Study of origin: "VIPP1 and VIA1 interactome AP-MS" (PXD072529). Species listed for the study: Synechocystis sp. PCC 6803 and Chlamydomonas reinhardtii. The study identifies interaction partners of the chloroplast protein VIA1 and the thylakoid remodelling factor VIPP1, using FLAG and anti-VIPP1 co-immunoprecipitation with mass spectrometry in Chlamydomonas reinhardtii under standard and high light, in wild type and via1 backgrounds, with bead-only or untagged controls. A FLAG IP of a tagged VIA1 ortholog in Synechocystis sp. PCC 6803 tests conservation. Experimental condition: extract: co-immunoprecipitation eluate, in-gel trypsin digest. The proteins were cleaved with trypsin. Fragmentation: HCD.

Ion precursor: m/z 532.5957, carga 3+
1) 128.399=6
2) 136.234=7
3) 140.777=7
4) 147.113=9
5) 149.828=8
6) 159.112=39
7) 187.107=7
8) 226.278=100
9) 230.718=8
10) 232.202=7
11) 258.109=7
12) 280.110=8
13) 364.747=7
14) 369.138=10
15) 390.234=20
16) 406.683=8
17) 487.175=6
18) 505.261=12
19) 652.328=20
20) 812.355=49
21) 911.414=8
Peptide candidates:
#1 SVQAGELVC[+57.0215]FDSGVK	0.99
Modified residues: carbamidomethylation on C9; Mass error: -0.5 ppm; Explained intensity: 49%; Backbone bonds with an ion: 6 of 14; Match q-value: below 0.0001; From protein: ATP synthase subunit alpha (atpA, Q96550); Neutral mass: 1594.765 Da
Identified fragments:
812.36 y7
159.11 a2
652.33 y6
390.23 y4
505.26 y5
147.11 y1
406.68 y7++
258.11 int AGE
187.11 b2